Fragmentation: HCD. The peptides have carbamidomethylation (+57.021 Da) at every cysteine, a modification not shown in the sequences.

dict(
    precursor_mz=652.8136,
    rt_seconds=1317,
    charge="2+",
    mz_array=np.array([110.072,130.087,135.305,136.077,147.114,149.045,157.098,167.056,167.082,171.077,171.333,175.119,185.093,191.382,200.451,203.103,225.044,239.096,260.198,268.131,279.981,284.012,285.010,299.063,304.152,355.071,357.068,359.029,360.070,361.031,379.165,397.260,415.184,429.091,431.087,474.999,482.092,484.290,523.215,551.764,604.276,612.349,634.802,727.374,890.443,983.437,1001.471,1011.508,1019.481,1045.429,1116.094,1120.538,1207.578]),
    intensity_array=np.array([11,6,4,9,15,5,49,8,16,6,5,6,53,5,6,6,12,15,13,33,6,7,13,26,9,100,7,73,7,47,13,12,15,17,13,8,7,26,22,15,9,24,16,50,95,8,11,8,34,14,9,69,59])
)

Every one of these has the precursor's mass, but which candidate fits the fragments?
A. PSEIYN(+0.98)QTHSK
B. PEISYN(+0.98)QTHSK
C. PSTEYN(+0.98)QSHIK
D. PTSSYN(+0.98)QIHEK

The answer is PSTEYN(+0.98)QSHIK, option C.

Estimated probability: 95%
Annotation: y_1 at 147.114; y_2 at 260.198; y_3 at 397.260; y_4 at 484.290; y_5 at 612.349; y_6 at 727.374; y_7 at 890.443; y_8 at 1019.481; y_9 at 1120.538; y_10 at 1207.578; y_10^2 at 604.276; b_2 at 185.093; b_4 at 415.184; b_9 at 1045.429; b_9^2 at 523.215; y_1-NH3 at 130.087; y_8-H2O at 1001.471; y_9-H2O^2 at 551.764; b_2-H2O at 167.082; b_3-H2O at 268.131; a_2 at 157.098; imm(H) at 110.072; imm(Y) at 136.077